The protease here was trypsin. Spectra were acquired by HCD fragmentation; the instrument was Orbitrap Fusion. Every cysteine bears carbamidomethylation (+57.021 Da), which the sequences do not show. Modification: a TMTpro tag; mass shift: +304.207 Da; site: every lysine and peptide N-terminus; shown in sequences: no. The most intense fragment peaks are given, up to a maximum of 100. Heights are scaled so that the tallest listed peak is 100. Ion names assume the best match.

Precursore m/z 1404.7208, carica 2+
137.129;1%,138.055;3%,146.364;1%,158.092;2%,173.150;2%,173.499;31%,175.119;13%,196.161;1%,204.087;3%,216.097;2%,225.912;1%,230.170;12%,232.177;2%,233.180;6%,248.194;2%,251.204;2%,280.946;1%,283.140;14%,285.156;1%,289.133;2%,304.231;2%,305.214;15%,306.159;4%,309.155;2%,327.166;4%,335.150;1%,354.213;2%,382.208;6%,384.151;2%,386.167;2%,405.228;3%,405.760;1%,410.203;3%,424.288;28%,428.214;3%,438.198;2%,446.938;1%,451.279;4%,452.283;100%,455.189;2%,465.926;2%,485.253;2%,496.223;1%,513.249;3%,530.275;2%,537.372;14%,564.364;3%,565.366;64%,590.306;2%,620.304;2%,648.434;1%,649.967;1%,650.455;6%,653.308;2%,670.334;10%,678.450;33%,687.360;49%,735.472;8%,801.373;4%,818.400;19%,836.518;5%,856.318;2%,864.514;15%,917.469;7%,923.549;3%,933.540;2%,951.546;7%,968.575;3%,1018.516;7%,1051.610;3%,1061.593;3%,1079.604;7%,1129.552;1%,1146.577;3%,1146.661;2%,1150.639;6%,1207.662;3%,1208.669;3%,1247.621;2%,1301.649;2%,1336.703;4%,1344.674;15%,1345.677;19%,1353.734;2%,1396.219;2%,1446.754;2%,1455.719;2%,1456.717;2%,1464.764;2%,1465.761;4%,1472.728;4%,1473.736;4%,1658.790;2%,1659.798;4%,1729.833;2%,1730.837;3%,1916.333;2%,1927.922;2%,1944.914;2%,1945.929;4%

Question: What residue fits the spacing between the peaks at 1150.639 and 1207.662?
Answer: A residue mass of 57.021, that of glycine (G), matches the observed gap of 57.023.

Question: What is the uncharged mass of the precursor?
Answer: 2807.427 Da, i.e. (m/z − 1.00728) × 2.

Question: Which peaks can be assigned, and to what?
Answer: 175.12 y1+ +R; 306.16 y2+ +M; 405.23 y3+ +V; 590.31 y5+ +GQ; 687.36 y6+ +P; 818.40 y7+ +M; 917.47 y8+ +V; 1018.52 y9+ +T; 1146.58 y10+ +Q; 1247.62 y11+ +T; 1344.67 y12+ +P; 1472.73 y13+ +Q; 1658.79 y15+ +GE; 1729.83 y16+ +A; 1944.91 y18+ +SQ; 452.28 b1+ +F; 565.37 b2+ +I; 678.45 b3+ +I; 735.47 b4+ +G; 864.51 b5+ +E; 951.55 b6+ +S; 1079.60 b7+ +Q; 1150.64 b8+ +A; 1207.66 b9+ +G; 1336.70 b10+ +E; 1464.76 b11+ +Q; 158.09 y1-NH3+; 289.13 y2-NH3+; 670.33 y6-NH3+; 801.37 y7-NH3+; 1129.55 y10-NH3+; 1455.72 y13-NH3+; 933.54 b6-H2O+; 1061.59 b7-H2O+; 1446.75 b11-H2O+; 424.29 a1+; 537.37 a2+; 650.46 a3+; 836.52 a5+; 923.55 a6+; 1051.61 a7+; 216.10 int(SQ); 283.14 int(PGQ); 285.16 int(GQV); 309.16 int(QPT-H2O); 327.17 int(QPT); 382.21 int(PGQV); 386.17 int(QAGE); 428.21 int(PTQT); 513.25 int(PGQVM); 305.21 tag ion; 1208.67 b9+ isotope; 1345.68 y12+ isotope; 1456.72 y13-NH3+ isotope; 1473.74 y13+ isotope; 1659.80 y15+ isotope; 1730.84 y16+ isotope; 1945.93 y18+ isotope

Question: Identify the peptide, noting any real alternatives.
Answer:
1. FIIGESQAGEQPTQTVMPGQVMR (99%)

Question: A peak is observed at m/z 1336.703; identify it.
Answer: The peak at m/z 1336.703 is assigned to b10+, which represents the first 10 residues (FIIGESQAGE), charge 1+.